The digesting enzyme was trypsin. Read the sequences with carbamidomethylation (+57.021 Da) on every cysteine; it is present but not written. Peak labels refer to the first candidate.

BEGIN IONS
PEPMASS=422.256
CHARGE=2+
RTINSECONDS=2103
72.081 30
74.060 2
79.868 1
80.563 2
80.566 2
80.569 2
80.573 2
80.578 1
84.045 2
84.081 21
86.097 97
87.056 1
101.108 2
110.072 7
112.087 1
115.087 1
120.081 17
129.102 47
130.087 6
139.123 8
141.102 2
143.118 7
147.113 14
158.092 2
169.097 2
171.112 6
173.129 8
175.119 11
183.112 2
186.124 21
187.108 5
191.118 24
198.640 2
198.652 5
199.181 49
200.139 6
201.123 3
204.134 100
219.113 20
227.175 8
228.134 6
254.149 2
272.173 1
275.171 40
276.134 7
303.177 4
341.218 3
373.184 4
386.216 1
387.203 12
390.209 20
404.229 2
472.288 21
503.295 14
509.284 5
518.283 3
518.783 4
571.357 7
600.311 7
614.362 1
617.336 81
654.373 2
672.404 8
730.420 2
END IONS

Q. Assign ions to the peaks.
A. 175.119: y1 +R; 303.177: y3 +GA; 390.209: y4 +S; 503.295: y5 +L; 617.336: y6 +N; 730.420: y7 +I; 227.175: b2 +LI; 341.218: b3 +N; 158.092: y1-NH3; 373.184: y4-NH3; 600.311: y6-NH3; 199.181: a2; 86.097: imm. L/I; 87.056: imm. N; 112.087: imm. R-NH3

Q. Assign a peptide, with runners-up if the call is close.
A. LINLSGAR
Estimated probability: 99%

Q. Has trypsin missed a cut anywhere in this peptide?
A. Zero missed sites.